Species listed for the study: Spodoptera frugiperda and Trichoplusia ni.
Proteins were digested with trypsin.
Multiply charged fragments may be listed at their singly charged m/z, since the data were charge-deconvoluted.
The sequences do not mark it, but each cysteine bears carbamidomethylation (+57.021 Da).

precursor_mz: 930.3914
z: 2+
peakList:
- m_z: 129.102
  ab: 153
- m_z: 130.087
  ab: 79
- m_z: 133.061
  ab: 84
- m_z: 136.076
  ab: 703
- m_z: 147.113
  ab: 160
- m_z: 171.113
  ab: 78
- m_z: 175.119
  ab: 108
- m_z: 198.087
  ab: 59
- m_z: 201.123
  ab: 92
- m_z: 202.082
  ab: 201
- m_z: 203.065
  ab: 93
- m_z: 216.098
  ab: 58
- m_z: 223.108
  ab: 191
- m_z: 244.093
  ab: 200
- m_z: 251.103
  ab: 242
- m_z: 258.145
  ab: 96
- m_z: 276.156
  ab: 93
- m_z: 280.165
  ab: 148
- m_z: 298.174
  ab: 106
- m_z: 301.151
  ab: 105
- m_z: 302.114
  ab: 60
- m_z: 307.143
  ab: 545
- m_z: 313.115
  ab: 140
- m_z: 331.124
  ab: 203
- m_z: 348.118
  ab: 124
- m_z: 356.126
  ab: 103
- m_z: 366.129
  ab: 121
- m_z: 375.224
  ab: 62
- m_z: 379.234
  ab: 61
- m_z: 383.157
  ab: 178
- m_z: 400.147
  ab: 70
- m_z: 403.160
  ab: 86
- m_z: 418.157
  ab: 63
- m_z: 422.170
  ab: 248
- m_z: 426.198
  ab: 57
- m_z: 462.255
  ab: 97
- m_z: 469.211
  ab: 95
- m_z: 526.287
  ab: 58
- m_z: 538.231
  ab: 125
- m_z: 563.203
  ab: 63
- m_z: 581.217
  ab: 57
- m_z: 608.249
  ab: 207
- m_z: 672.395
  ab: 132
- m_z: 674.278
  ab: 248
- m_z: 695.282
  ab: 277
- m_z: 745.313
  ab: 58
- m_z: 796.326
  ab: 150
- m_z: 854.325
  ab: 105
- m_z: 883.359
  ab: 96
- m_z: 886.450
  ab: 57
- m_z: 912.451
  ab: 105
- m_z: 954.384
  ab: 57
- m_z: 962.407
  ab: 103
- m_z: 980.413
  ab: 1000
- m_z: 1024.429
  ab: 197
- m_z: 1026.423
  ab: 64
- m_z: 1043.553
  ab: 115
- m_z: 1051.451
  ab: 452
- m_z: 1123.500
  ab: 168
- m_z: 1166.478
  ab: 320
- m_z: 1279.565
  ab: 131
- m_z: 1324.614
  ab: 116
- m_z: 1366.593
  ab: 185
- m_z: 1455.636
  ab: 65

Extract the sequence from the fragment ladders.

The uncharged mass of the precursor at m/z 930.3914 (2+) is 1858.768 Da.

The y ions, taken from the C-terminus, build up from water plus a proton (19.018):
y1 147.113: +128.095 = K
y2 307.143: +160.030 = C(+57.02)
y3 422.170: +115.027 = D
y4 608.249: +186.079 = W
y5 695.282: +87.033 = S
y6 796.326: +101.044 = T
y7 883.359: +87.033 = S
y8 980.413: +97.054 = P
y9 1051.451: +71.038 = A
y10 1166.478: +115.027 = D
y11 1279.565: +113.087 = L/I
y12 1366.593: +87.028 = S
The whole peptide (MH+) lies 493.18 above the last y ion, matching a stretch that the mass alone does not identify

Reading from the N-terminal end, the b series starts at a proton (1.007):
b2 251.103: +250.096 = possibly S + Y (order not shown)
b3 366.129: +115.026 = D
b5 581.217: +215.088 = possibly N + T, or Q + S (order not shown)

Given the precursor mass, the b ion at 366.129 and the y ion at 1366.593 break bonds that are 128.06 apart: Q

These steps get as far as <250.096>DQSLDAPSTSWDCK, leaving the gaps open. L stands for leucine or isoleucine, which have the same mass.

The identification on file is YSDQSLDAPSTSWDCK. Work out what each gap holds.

The gap of 250.096 is YS, calculated 250.095.
The peptide's calculated mass is 1858.768 Da.

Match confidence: 0.99
Annotation: 129.102 is y1-18; 130.087 is y1-17; 136.076 is imm(Y); 147.113 is y1; 198.087 is int(QS-18); 201.123 is int(SL); 203.065 is int(SD); 216.098 is int(QS); 223.108 is a2; 244.093 is int(DQ); 251.103 is b2; 302.114 is int(WD); 307.143 is y2; 313.115 is int(SDQ-18); 331.124 is int(SDQ); 348.118 is b3-18; 366.129 is b3; 418.157 is int(SDQS); 422.170 is y3; 581.217 is b5; 608.249 is y4; 674.278 is int(PSTSWD); 695.282 is y5; 796.326 is y6; 883.359 is y7; 962.407 is y8-18; 980.413 is y8; 1051.451 is y9; 1166.478 is y10; 1279.565 is y11; 1366.593 is y12